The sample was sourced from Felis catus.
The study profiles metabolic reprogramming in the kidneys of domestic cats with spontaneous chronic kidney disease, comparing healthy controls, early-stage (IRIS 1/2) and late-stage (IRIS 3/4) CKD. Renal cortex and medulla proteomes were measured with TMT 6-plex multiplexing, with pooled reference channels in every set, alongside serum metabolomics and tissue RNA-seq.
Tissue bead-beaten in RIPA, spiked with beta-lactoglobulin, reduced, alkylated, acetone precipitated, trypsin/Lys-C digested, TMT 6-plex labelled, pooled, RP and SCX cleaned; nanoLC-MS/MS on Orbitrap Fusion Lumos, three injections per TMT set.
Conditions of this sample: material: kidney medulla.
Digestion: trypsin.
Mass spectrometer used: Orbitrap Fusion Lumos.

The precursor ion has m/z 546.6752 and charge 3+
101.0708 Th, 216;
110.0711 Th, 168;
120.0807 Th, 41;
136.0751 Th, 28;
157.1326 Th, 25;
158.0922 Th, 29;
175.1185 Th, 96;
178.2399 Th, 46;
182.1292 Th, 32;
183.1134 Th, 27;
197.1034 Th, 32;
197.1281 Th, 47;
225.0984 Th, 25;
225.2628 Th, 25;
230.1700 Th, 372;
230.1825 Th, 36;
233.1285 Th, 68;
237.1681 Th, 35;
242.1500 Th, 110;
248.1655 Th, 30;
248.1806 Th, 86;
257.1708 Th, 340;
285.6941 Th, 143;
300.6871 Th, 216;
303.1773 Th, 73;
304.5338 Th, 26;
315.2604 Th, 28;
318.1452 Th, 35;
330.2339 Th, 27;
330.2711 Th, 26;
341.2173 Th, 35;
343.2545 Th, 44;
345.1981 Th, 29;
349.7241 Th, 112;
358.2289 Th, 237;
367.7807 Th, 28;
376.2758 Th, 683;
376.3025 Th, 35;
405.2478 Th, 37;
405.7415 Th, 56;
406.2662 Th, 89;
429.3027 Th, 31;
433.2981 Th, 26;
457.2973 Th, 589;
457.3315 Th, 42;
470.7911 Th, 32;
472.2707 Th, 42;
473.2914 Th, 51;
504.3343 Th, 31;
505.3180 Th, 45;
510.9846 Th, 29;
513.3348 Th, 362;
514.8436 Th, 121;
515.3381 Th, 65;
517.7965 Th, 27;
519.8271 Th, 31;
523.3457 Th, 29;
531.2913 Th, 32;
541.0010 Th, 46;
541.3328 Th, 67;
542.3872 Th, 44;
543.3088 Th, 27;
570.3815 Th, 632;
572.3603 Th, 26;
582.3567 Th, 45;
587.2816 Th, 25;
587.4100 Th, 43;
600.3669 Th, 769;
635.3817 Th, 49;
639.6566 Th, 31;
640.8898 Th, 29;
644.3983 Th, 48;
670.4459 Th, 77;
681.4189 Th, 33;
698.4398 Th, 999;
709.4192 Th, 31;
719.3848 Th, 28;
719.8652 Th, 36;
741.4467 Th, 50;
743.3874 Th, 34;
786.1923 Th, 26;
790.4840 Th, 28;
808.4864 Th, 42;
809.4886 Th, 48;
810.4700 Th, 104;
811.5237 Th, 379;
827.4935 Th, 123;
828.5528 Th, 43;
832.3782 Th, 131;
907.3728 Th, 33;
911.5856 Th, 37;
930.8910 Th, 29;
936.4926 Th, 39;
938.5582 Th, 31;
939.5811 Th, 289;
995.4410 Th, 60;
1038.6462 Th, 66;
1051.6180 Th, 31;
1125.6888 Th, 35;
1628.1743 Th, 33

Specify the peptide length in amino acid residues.
Peptide length = 10 residues.

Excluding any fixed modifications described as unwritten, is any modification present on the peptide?
Yes - a TMT 6/10/11-plex tag on the N-terminus and a TMT 6/10/11-plex tag on K10.

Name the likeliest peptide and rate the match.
{"[TMT6plex]-QVLQLQVSHK[TMT6plex]": 0.99}

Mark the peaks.
101.0708 → immonium Q
110.0711 → immonium H
197.1034 → SH-CO internal
225.0984 → SH internal
230.1700 → tag ion
242.1500 → LQ internal
257.1708 → y2²⁺
300.6871 → y3²⁺
330.2339 → a1
341.2173 → y4-H2O²⁺
358.2289 → b1
376.2758 → y1
405.2478 → y5-H2O²⁺
405.7415 → y5-NH3²⁺
429.3027 → a2
457.2973 → b2
470.7911 → y6²⁺
513.3348 → y2
541.0010 → parent-NH3³⁺
541.3328 → parent-NH3³⁺ isotope
542.3872 → a3
570.3815 → b3
582.3567 → y3-H2O
600.3669 → y3
670.4459 → a4
681.4189 → b4-NH3
698.4398 → b4
809.4886 → y5-H2O
810.4700 → y5-NH3
811.5237 → b5
827.4935 → y5
911.5856 → a6
939.5811 → b6
1038.6462 → b7
1051.6180 → y7-NH3
1125.6888 → b8

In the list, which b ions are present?
b1, b2, b3, b4, b5, b6, b7 and b8.

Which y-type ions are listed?
y1, y2, y3, y5 and y6.